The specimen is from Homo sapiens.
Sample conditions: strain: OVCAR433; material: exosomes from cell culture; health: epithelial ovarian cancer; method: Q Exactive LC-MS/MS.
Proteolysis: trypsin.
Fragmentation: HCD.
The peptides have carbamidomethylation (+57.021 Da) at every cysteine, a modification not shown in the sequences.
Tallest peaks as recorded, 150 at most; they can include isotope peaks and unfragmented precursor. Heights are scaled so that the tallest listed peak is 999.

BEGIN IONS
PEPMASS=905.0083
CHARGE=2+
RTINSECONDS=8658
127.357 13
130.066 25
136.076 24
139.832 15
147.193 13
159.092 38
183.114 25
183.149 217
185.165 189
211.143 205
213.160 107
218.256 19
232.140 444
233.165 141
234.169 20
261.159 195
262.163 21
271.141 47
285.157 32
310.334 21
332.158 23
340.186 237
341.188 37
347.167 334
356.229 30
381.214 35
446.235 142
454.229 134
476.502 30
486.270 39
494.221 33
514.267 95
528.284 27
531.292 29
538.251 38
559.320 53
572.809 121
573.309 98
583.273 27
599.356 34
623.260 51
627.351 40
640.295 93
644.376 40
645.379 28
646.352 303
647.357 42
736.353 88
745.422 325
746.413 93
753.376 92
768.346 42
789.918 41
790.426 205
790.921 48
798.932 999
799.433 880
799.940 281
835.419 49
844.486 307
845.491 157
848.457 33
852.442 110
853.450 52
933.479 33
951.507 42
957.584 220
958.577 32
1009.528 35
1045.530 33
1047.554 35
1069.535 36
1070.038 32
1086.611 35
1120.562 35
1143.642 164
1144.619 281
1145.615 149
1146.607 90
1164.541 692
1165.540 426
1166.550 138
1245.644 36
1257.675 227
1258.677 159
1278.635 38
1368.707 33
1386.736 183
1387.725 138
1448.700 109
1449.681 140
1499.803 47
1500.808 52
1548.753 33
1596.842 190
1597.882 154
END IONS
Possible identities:
* IVPLENGEIVVSLVN[Deamidated]GR	0.99
Formula: C80H137N21O26; Precursor mass error: -1.3 ppm; Matched intensity: 62%; Cleavages seen: 15 of 16; Source protein: Laminin subunit alpha-5 (LAMA5, O15230); Location: 222-238; Organism: Homo sapiens; Observed mass: 1808.002 Da
Annotation: 183.149 internal PL-CO | 185.165 a2 | 211.143 internal PL | 213.160 b2 | 232.140 y2 | 340.186 internal PLE | 341.188 internal PLE M+1 | 347.167 y3 | 446.235 y4 | 454.229 internal PLEN | 559.320 y5 | 640.295 internal PLENGE | 646.352 y6 | 647.357 y6 M+1 | 745.422 y7 | 789.918 y15-H2O 2+ | 790.426 y15-NH3 2+ | 790.921 y15-NH3 2+ M+1 | 798.932 y15 2+ | 799.433 y15 2+ M+1 | 799.940 y15 2+ M+2 | 835.419 b8-NH3 | 844.486 y8 | 845.491 y8 M+1 | 848.457 y16 2+ | 852.442 b8 | 853.450 b8 M+1 | 957.584 y9 | 1086.611 y10 | 1143.642 y11 | 1257.675 y12 | 1258.677 y12 M+1 | 1368.707 y13-H2O | 1386.736 y13 | 1499.803 y14 | 1500.808 y14 M+1 | 1596.842 y15